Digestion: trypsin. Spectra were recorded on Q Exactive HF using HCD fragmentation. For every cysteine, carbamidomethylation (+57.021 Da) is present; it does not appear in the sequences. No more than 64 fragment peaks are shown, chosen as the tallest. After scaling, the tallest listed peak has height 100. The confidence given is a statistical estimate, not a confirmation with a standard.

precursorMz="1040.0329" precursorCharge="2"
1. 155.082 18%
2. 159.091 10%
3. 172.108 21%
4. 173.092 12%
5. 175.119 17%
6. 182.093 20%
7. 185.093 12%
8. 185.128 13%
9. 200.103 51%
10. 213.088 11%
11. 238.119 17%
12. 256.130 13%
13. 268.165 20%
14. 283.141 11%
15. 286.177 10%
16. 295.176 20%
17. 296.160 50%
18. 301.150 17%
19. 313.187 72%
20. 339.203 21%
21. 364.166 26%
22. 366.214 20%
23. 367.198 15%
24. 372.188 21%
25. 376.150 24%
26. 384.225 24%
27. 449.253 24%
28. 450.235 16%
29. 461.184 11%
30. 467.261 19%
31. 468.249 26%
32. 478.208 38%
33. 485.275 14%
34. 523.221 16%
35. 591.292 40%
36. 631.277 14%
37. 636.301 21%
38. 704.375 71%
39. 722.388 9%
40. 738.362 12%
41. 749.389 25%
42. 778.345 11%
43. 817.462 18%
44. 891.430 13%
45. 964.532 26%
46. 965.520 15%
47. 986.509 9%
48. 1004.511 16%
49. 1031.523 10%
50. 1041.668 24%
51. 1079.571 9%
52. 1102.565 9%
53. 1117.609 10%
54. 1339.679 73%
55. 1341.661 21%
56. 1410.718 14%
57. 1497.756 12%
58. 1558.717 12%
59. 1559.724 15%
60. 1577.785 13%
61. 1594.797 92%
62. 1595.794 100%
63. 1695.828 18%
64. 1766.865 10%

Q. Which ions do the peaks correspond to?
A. {"y3": 364.166, "y4": 478.208, "y5": 591.292, "y6": 704.375, "y7": 817.462, "y8": 964.532, "y9": 1079.571, "y11": 1339.679, "y12": 1410.718, "y13": 1497.756, "y14": 1594.797, "y15": 1695.828, "y16": 1766.865, "b2": 200.103, "b3": 313.187, "b4": 384.225, "b5": 485.275, "y4-17": 461.184, "y14-17": 1577.785, "b2-18": 182.093, "b3-18": 295.176, "b3-17": 296.160, "b4-18": 366.214, "b4-17": 367.198, "b5-18": 467.261, "b5-17": 468.249, "b8-18": 722.388, "a2": 172.108, "prec-17^2+": 1031.523, "int AT-18": 155.082, "int AT": 173.092, "int PS": 185.093, "int AL": 185.128, "int PSA-18": 238.119, "int PSA": 256.130, "int LAT-18": 268.165, "int LAT": 286.177, "int PYD": 376.150, "int PYDF": 523.221, "int PSAPYD": 631.277, "int PYDFI": 636.301, "int PYDFIL": 749.389, "y14 isotope": 1595.794}

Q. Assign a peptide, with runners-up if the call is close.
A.
- QALATPSAPYDFILLNCGK	0.99